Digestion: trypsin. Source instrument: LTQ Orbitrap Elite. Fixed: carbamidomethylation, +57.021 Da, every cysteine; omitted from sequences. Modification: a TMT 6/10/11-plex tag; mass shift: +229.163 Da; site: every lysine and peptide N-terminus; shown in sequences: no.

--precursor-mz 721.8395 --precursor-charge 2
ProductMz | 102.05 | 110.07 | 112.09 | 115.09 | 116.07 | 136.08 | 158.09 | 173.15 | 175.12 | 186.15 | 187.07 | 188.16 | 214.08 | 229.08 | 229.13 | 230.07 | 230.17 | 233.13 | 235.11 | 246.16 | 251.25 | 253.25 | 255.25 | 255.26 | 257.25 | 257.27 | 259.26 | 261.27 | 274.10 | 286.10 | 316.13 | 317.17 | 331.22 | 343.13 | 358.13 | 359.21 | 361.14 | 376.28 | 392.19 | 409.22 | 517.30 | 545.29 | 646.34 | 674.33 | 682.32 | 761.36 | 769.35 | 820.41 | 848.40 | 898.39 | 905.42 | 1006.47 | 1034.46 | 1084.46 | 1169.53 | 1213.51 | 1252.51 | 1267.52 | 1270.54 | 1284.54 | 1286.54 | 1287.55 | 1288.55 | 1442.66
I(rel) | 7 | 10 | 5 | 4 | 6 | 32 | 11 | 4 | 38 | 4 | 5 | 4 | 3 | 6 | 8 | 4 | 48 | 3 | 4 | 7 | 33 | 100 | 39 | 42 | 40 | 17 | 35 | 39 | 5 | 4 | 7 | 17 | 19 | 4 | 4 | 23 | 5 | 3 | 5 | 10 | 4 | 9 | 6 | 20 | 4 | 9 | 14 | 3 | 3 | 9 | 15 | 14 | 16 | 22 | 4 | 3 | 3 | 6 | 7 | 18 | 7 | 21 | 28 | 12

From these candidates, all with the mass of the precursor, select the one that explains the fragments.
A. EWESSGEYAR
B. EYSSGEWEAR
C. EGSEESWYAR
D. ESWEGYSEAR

The answer is A.

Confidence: 0.99
Matched peaks:
230.17,cleaved tag
175.12,y1
136.08,imm. Y
359.21,b1
1084.46,y9
674.33,b3
331.22,a1
1034.46,b7
905.42,b6
1006.47,a7
769.35,y7
1442.66,prec
158.09,y1-17
409.22,y3
898.39,y8
545.29,b2
761.36,b4
229.13,y2-17
246.16,y2
102.05,imm. E
646.34,a3
112.09,imm. R-17
274.10,internal-SGE
392.19,y3-17
361.14,internal-ESSG
517.30,a2
682.32,y6
848.40,b5
820.41,a5